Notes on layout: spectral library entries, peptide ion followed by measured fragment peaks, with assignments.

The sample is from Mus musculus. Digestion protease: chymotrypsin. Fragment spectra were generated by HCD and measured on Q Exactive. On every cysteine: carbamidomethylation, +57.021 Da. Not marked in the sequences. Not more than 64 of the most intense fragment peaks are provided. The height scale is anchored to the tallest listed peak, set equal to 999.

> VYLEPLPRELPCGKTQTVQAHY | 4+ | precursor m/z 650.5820
mass=136.074;height=891 "imm. Y"
mass=165.052;height=135
mass=173.127;height=153 "internal TV-CO"
mass=182.080;height=196 "y1"
mass=183.147;height=86 "internal PL-CO"
mass=188.068;height=82
mass=201.121;height=32 "internal TV"
mass=205.096;height=36
mass=211.142;height=45 "internal PL"
mass=215.137;height=242 "internal LE-CO"
mass=235.142;height=843 "a2"
mass=243.132;height=183 "internal LE"
mass=249.157;height=131 "internal YL-CO"
mass=263.137;height=511 "b2"
mass=277.152;height=94 "internal YL"
mass=319.137;height=143 "y2"
mass=376.218;height=37 "b3"
mass=390.176;height=35 "y3"
mass=406.195;height=49 "internal YLE"
mass=471.223;height=34
mass=574.810;height=79
mass=629.334;height=44
mass=682.355;height=33
mass=693.021;height=32
mass=693.351;height=47
mass=693.685;height=98
mass=695.328;height=40 "y12(2+)"
mass=699.023;height=999 "y18(3+)"
mass=706.419;height=97 "internal PLPREL"
mass=711.391;height=235
mass=712.403;height=46
mass=718.348;height=47 "y6"
mass=719.711;height=33
mass=730.352;height=34
mass=736.030;height=181
mass=742.039;height=185 "y19(3+)"
mass=767.935;height=141
mass=772.886;height=32
mass=779.735;height=215 "y20(3+)"
mass=780.063;height=362 "y20(3+) iso1"
mass=793.443;height=49
mass=802.433;height=39
mass=803.435;height=43
mass=817.467;height=32
mass=834.090;height=90 "y21(3+)"
mass=834.417;height=164 "y21(3+) iso1"
mass=845.444;height=256
mass=849.460;height=36
mass=869.471;height=39
mass=874.419;height=36
mass=878.468;height=102
mass=888.961;height=79
mass=889.474;height=92
mass=921.479;height=154
mass=942.970;height=90 "y16(2+)"
mass=943.470;height=132 "y16(2+) iso1"
mass=947.455;height=127 "y8"
mass=957.498;height=35
mass=957.983;height=37
mass=965.827;height=33
mass=1039.527;height=41 "y18-NH3(2+)"
mass=1040.013;height=34
mass=1048.030;height=428 "y18(2+)"
mass=1103.515;height=90
P(correct): 99%

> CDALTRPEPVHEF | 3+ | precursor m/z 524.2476
mass=133.042;height=621 "a1"
mass=136.075;height=121
mass=139.049;height=143
mass=144.010;height=88
mass=157.060;height=254
mass=157.132;height=88
mass=166.086;height=370 "y1"
mass=185.055;height=358
mass=187.143;height=319 "internal LT-CO"
mass=215.137;height=105 "internal LT"
mass=230.059;height=500
mass=231.042;height=89
mass=231.112;height=150
mass=248.071;height=205 "a2"
mass=259.036;height=70
mass=263.138;height=85
mass=267.108;height=458 "internal HE"
mass=276.064;height=649 "b2"
mass=277.117;height=999 "y2-H2O"
mass=330.074;height=108
mass=338.089;height=108
mass=347.062;height=80
mass=347.100;height=640 "b3"
mass=409.218;height=119
mass=420.202;height=78
mass=432.187;height=591 "y3"
mass=451.761;height=83
mass=463.222;height=105
mass=465.761;height=86
mass=473.742;height=267
mass=475.222;height=75
mass=484.254;height=80 "internal TRPE"
mass=487.279;height=87
mass=501.279;height=472
mass=518.243;height=76 "p-H2O(3+)"
mass=520.747;height=113 "b9(2+)"
mass=530.286;height=104
mass=544.792;height=88
mass=547.762;height=93 "y9-NH3(2+)"
mass=556.279;height=703 "y9(2+)"
mass=558.795;height=284
mass=561.274;height=272 "b10-H2O(2+)"
mass=565.799;height=565
mass=597.340;height=88
mass=612.824;height=342 "y10(2+)"
mass=614.311;height=87
mass=623.311;height=109
mass=628.307;height=275 "y5"
mass=639.333;height=103 "y11-H2O(2+)"
mass=641.140;height=105
mass=648.340;height=470 "y11(2+)"
mass=648.838;height=471 "y11(2+) iso1"
mass=680.369;height=372
mass=705.854;height=329 "y12(2+)"
mass=765.453;height=89
mass=793.452;height=144
mass=817.428;height=110
mass=836.497;height=327
mass=864.491;height=767
mass=951.520;height=136
mass=979.515;height=573
mass=1001.547;height=105
mass=1111.547;height=112 "y9"
mass=1139.542;height=255 "b10"
P(correct): 99%

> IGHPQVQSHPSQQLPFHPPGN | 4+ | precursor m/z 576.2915
mass=133.060;height=29 "y1"
mass=136.075;height=26
mass=159.090;height=26
mass=173.128;height=56
mass=182.080;height=34
mass=203.101;height=50
mass=231.096;height=38
mass=235.118;height=28 "internal HP"
mass=242.186;height=22
mass=247.144;height=23
mass=251.149;height=32
mass=295.139;height=28 "internal PSQ-H2O"
mass=308.171;height=282 "b3"
mass=313.151;height=31 "internal PSQ"
mass=326.207;height=33
mass=330.176;height=30
mass=344.879;height=23
mass=345.140;height=52
mass=367.160;height=159 "y4-NH3"
mass=382.186;height=146 "internal PFH"
mass=383.186;height=158 "y7(2+)"
mass=384.186;height=999 "y4"
mass=410.182;height=105
mass=414.070;height=25
mass=417.548;height=27
mass=423.885;height=31
mass=430.230;height=27
mass=441.208;height=44 "internal PSQQ"
mass=479.242;height=31
mass=492.751;height=35 "b9(2+)"
mass=493.254;height=38 "b9(2+) iso1"
mass=521.246;height=48 "y5"
mass=533.280;height=35 "b5"
mass=545.271;height=40
mass=584.302;height=49
mass=584.794;height=100 "b11(2+)"
mass=592.285;height=37
mass=634.828;height=43
mass=639.817;height=229 "b12-H2O(2+)"
mass=648.821;height=313 "b12(2+)"
mass=657.338;height=289
mass=672.683;height=33
mass=677.338;height=60 "internal PQVQSH"
mass=678.352;height=40
mass=695.363;height=33
mass=699.350;height=99
mass=704.848;height=35
mass=712.853;height=381 "b13(2+)"
mass=748.343;height=51 "y7-NH3"
mass=765.363;height=572 "y7"
mass=793.332;height=29
mass=815.375;height=30
mass=828.920;height=40
mass=922.501;height=123
mass=984.494;height=58 "b9"
mass=1006.509;height=46 "y9"
mass=1117.538;height=61 "y10-NH3"
P(correct): 99%

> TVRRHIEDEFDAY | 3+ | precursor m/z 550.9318
mass=136.066;height=14
mass=136.075;height=322 "imm. Y"
mass=147.044;height=13
mass=165.054;height=305
mass=166.085;height=21
mass=173.128;height=14 "a2"
mass=182.081;height=442 "y1"
mass=182.097;height=17
mass=186.123;height=27
mass=245.074;height=17 "internal ED"
mass=253.117;height=63 "y2"
mass=329.608;height=12
mass=351.201;height=13
mass=358.621;height=11
mass=379.529;height=15
mass=432.762;height=16
mass=438.247;height=20 "b7-NH3(2+)"
mass=446.760;height=27 "b7(2+)"
mass=471.276;height=13
mass=493.260;height=14
mass=495.760;height=25 "b8-NH3(2+)"
mass=504.271;height=336 "b8(2+)"
mass=554.793;height=24
mass=560.283;height=16 "b9-NH3(2+)"
mass=568.792;height=152 "b9(2+)"
mass=570.341;height=21
mass=604.789;height=13
mass=609.282;height=16
mass=628.331;height=55
mass=633.817;height=22 "b10-NH3(2+)"
mass=642.330;height=71 "b10(2+)"
mass=650.838;height=26
mass=651.346;height=28
mass=656.241;height=15
mass=663.849;height=51
mass=677.826;height=53
mass=691.328;height=84 "b11-NH3(2+)"
mass=699.373;height=27
mass=699.840;height=999 "b11(2+)"
mass=721.365;height=21
mass=724.316;height=16
mass=725.313;height=19
mass=726.361;height=55
mass=735.355;height=141 "b12(2+)"
mass=752.888;height=17
mass=828.419;height=66
mass=1688.206;height=15
P(correct): 99%

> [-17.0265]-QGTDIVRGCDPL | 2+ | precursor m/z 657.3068
mass=130.065;height=62
mass=130.160;height=17
mass=143.071;height=23
mass=159.089;height=25
mass=185.127;height=30
mass=188.068;height=31
mass=229.153;height=843 "y2"
mass=260.732;height=20
mass=270.105;height=19 "b3"
mass=271.150;height=26
mass=274.756;height=20
mass=289.924;height=24
mass=309.144;height=19
mass=321.117;height=22
mass=344.177;height=42 "y3"
mass=385.131;height=222 "b4"
mass=414.245;height=23
mass=470.222;height=133 "a5"
mass=489.182;height=85 "internal RGCD"
mass=498.219;height=80 "b5"
mass=588.255;height=147
mass=701.332;height=50
mass=717.334;height=168 "y6"
mass=753.385;height=138 "b7"
mass=816.401;height=175 "y7"
mass=941.102;height=29
mass=942.445;height=39
mass=970.431;height=49 "b9"
mass=971.450;height=31
mass=1067.454;height=35 "b10-H2O"
mass=1085.459;height=999 "b10"
P(correct): 99%